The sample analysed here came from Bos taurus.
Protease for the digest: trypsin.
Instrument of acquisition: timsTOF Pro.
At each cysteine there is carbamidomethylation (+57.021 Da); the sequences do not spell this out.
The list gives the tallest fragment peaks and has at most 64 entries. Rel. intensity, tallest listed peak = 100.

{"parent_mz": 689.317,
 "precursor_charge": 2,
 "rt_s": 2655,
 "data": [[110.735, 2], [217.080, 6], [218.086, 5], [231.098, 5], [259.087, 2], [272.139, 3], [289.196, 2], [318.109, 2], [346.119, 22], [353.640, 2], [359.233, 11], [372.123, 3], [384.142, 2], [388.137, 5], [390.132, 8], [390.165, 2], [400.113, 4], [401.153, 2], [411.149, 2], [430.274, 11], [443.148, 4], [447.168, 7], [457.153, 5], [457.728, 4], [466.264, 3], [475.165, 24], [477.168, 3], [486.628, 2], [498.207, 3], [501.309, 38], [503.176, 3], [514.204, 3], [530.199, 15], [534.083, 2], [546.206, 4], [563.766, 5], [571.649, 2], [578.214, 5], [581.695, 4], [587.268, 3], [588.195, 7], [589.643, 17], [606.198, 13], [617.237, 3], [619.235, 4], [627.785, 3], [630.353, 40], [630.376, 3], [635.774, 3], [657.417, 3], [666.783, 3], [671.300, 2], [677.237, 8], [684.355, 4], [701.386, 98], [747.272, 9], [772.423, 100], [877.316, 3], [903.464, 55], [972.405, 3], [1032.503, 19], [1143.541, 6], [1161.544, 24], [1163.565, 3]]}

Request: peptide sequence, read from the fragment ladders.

The precursor m/z of 689.317 at charge 2+ translates to a neutral mass of 1376.619 Da.

y series, C-terminal end first, starting from the mass of water plus a proton (19.018):
y ion 359.233: +340.215 = a stretch that the mass alone does not identify
y ion 430.274: +71.041 = A
y ion 501.309: +71.035 = A
y ion 630.353: +129.044 = E
y ion 701.386: +71.033 = A
y ion 772.423: +71.037 = A
y ion 903.464: +131.041 = M
y ion 1032.503: +129.039 = E
y ion 1161.544: +129.041 = E
What is left from the last y ion to MH+: 216.08 = a gap that fits D + T, or E + S (order open)

The b ions, taken from the N-terminus, build up from a proton (1.007):
b2 217.080: +216.073 = a gap that fits D + T, or E + S (order open)
b3 346.119: +129.039 = E
b4 475.165: +129.046 = E
b5 606.198: +131.033 = M
b6 677.237: +71.039 = A
b8 877.316: +200.079 = a gap that fits A + E (order open)

These singly charged ions give only part of the sequence: {216.073}EEMAAEAA{340.215}.

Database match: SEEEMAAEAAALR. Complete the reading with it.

Gap 216.073 -> SE (216.075)
Gap 340.215 -> ALR (340.222)
The peptide's calculated mass is 1376.624 Da.

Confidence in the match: 99%
Explained peaks:
m/z 772.42: y8
m/z 701.39: y7
m/z 903.46: y9
m/z 630.35: y6
m/z 501.31: y5
m/z 475.17: b4
m/z 1161.54: y11
m/z 346.12: b3
m/z 1032.50: y10
m/z 606.20: b5
m/z 430.27: y4
m/z 359.23: y3
m/z 390.13: internal-EEM
m/z 677.24: b6
m/z 588.20: b5-H2O
m/z 447.17: a4
m/z 217.08: b2
m/z 1143.54: y11-H2O
m/z 457.15: b4-H2O
m/z 684.36: y7-NH3
m/z 877.32: b8
m/z 259.09: internal-EE